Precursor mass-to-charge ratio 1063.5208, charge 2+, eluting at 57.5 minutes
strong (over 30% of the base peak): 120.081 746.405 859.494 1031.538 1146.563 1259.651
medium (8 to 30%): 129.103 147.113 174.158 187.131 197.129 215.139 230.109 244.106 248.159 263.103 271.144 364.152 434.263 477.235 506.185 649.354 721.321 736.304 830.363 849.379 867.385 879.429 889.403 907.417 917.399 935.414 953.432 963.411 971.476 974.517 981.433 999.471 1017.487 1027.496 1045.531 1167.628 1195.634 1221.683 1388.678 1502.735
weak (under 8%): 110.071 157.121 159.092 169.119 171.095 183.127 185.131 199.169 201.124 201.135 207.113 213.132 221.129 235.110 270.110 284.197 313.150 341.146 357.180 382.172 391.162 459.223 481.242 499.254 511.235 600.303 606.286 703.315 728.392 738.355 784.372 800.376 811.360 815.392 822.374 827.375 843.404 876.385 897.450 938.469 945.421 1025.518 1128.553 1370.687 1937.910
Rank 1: ITFDFNEIDGDLPSQSVTK (0.99)
Molecular formula: C94H144N22O34 | Calculated mass: 2125.0215 Da | Intensity explained: 59% | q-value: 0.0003 | Residues whose order the peaks leave open: I1-T2, F3-D4, S14-Q15, S16-V17
Peak annotations: {"120.081": "immonium F", "129.103": "y1-H2O", "147.113": "y1", "197.129": "b2-H2O", "201.124": "internal-VT", "215.139": "b2", "235.110": "internal-FD-CO", "248.159": "y2", "263.103": "internal-FD", "313.150": "internal-PSQ", "357.180": "internal-NEI", "364.152": "internal-TFD", "391.162": "internal-FNE", "434.263": "y4", "459.223": "b4-H2O", "477.235": "b4", "499.254": "internal-PSQSV", "506.185": "internal-DFNE", "600.303": "internal-PSQSVT", "606.286": "b5-H2O", "649.354": "y6", "721.321": "b6-NH3", "728.392": "y7-H2O", "738.355": "b6", "746.405": "y7", "849.379": "b7-H2O", "859.494": "y8", "867.385": "b7", "974.517": "y9", "1031.538": "y10", "1128.553": "y11-H2O", "1146.563": "y11", "1259.651": "y12", "1370.687": "y13-H2O", "1388.678": "y13", "1502.735": "y14"}

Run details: The protein sample was treated with trypsin for digestion.